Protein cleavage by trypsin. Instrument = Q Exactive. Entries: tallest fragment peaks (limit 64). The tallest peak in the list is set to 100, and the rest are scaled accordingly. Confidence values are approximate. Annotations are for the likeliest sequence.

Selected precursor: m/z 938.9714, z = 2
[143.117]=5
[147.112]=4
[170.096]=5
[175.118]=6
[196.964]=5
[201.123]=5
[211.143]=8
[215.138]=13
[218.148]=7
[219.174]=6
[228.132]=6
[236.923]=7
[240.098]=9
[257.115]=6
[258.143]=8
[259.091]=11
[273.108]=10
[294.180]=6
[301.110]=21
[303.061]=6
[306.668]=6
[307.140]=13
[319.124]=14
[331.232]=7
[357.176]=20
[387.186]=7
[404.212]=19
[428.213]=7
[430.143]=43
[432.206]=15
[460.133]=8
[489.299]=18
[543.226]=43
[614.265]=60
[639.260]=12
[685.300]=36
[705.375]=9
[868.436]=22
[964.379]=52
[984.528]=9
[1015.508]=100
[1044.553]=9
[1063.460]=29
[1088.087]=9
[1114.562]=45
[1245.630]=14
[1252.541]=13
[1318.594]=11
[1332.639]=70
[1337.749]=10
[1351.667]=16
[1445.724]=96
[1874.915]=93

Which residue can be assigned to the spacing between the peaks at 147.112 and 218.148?
The gap amounts to 71.036; the matching residue is alanine (A) at residue mass 71.037.

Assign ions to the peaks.
1015.508: y9, 1445.724: y13, 1332.639: y12, 1114.562: y10, 868.436: y8, 301.110: b4-H2O, 404.212: a5, 489.299: y5, 432.206: b5, 319.124: b4, 1245.630: y11, 705.375: y7, 258.143: int(SGI), 387.186: int(DSAI), 218.148: y2, 331.232: y3, 201.123: y2-NH3, 147.112: y1

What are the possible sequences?
SSSGILSMVFYTDSAIAK
Confidence: 99%
Competing matches: n/a

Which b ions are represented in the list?
b4 and b5.

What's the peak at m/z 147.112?
That's y1 at m/z 147.112, in other words the last residue (K), charge 1+.

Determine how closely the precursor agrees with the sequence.
Error in ppm: -0.3 (calculated m/z 938.9717).